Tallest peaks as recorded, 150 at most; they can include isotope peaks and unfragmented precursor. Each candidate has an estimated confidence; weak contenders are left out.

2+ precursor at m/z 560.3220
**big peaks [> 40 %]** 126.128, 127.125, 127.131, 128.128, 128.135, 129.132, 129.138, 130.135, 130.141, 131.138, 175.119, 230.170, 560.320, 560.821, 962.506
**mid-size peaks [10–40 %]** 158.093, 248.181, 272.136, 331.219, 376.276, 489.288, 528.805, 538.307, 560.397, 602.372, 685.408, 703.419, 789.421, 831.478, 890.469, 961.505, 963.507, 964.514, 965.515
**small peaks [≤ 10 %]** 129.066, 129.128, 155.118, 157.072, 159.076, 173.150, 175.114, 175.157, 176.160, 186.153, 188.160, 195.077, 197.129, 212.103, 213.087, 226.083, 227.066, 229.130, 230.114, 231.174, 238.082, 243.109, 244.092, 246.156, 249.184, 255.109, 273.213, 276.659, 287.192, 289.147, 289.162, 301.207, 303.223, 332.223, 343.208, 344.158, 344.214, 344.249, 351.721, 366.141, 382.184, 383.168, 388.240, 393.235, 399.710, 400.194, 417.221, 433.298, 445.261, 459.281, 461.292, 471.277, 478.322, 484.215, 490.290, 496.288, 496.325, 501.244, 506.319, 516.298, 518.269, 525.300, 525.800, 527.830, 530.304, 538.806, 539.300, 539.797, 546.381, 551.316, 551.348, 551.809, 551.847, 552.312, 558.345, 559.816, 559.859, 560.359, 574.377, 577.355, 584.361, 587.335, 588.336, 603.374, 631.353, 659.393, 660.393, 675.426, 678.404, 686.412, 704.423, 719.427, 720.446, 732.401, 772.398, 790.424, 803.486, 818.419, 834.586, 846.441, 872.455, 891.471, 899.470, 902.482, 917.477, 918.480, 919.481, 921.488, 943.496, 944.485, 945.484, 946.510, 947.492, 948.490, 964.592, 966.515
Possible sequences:
1. [TMT6plex]-TGTLTQNR (0.99)
Mods: a TMT 6/10/11-plex tag on the N-terminus | Formula: C43[13C]4H83N14[15N]O16 | Monoisotopic mass: 1118.6247 Da | Matched intensity: 65% | Bond coverage: 7 of 7 | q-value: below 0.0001 | Measured neutral mass: 1118.629 Da | Order taken from the database: none
Fragment assignments: 126.128 reporter ion, 127.125 reporter ion, 127.131 reporter ion, 128.128 reporter ion, 128.135 reporter ion, 129.128 reporter ion, 129.132 reporter ion, 129.138 reporter ion, 130.135 reporter ion, 130.141 reporter ion, 131.138 reporter ion, 158.093 y1-NH3, 175.119 y1, 230.170 tag ion, 231.174 tag ion isotope, 272.136 y2-NH3, 289.162 y2, 303.223 a1, 331.219 b1, 332.223 b1 isotope, 344.158 internal TQN, 388.240 b2, 400.194 y3-NH3, 417.221 y3, 461.292 a3, 471.277 b3-H2O, 489.288 b3, 490.290 b3 isotope, 501.244 y4-NH3, 518.269 y4, 551.316 p-H2O(2+), 551.809 p-NH3(2+), 552.312 p-NH3(2+) isotope, 560.320 p(2+), 560.821 p(2+) isotope, 574.377 a4, 584.361 b4-H2O, 602.372 b4, 603.374 b4 isotope, 631.353 y5, 675.426 a5, 685.408 b5-H2O, 686.412 b5-H2O isotope, 703.419 b5, 704.423 b5 isotope, 732.401 y6, 772.398 y7-NH3, 789.421 y7, 790.424 y7 isotope, 803.486 a6, 831.478 b6

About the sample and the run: Sample from Mus musculus. Recorded for this sample: material: spinal cord, Triton X-100 insoluble fraction; extract: 0.5% Triton X-100 insoluble fraction. The peptides come from proteins digested with trypsin. What were the spectra measured on? Orbitrap Fusion Lumos.